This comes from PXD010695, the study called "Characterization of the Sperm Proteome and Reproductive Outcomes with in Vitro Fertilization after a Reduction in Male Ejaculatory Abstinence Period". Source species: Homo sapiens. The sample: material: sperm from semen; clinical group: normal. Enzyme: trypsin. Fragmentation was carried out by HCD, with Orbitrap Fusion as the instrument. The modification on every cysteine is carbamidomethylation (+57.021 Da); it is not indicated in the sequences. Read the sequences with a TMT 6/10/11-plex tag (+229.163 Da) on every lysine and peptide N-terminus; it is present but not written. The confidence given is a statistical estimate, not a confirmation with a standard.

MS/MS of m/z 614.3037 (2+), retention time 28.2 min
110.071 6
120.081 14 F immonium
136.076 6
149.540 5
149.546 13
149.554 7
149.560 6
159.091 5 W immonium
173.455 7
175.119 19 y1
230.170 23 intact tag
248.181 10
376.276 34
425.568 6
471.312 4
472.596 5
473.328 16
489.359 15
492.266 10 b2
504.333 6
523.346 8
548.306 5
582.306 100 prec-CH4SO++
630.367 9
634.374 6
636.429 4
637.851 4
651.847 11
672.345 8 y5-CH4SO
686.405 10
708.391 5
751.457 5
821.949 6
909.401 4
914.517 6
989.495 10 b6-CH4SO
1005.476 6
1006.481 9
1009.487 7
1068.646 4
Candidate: FDM(+15.99)IWDR 0.90
PTMs: oxidation on M3
Elemental formula: C53[13C]4H83N12[15N]O15S
Precursor mass error: -2.3 ppm
Explained intensity: 42%
Bond coverage: 2 of 6
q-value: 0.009
Protein: Thiopurine S-methyltransferase (TPMT, P51580)
Organism: Homo sapiens
Observed mass: 1226.593 Da